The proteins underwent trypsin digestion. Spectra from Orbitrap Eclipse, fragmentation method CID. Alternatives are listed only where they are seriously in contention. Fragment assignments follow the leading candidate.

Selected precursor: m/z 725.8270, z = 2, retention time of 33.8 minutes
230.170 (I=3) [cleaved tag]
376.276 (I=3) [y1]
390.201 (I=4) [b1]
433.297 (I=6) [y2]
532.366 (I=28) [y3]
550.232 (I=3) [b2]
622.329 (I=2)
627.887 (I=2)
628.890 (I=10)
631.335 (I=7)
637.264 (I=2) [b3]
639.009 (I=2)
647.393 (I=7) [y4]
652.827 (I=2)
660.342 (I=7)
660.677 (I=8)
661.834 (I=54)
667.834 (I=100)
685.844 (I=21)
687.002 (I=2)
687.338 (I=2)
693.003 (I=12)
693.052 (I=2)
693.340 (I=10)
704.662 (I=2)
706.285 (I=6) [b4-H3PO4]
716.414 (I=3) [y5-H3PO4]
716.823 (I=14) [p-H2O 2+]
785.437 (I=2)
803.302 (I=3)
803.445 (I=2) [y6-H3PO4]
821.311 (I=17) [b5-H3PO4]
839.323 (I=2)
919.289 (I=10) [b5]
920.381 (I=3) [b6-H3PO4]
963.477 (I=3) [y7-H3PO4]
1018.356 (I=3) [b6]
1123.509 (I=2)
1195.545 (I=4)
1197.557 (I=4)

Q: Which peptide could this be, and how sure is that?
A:
- (+229.16)-C(+57.02)C(+57.02)SS(+79.97)DVGK(+229.16) (confidence 98%)